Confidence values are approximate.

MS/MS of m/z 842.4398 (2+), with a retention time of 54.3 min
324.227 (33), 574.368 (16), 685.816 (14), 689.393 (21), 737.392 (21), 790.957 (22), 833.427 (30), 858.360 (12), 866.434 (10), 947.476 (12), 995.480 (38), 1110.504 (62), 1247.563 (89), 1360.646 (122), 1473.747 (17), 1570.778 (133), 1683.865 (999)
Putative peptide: LPILHDEEYALQSR 0.99
Monoisotopic mass: 1682.8628 Da
Intensity explained: 96%
Backbone bonds with an ion: 7 of 13
Residues the ladder does not order: P2-I3, Y9-R14
Fragment matches: {"b3": 324.23, "b5": 574.37, "b6": 689.39, "y6": 737.39, "parent-18^2": 833.43, "y7": 866.43, "b8": 947.48, "y8": 995.48, "y9": 1110.50, "y10": 1247.56, "y11": 1360.65, "y13": 1570.78, "parent": 1683.87}

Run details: Proteolysis: trypsin. The mass spectrometer used for acquisition was timsTOF Pro.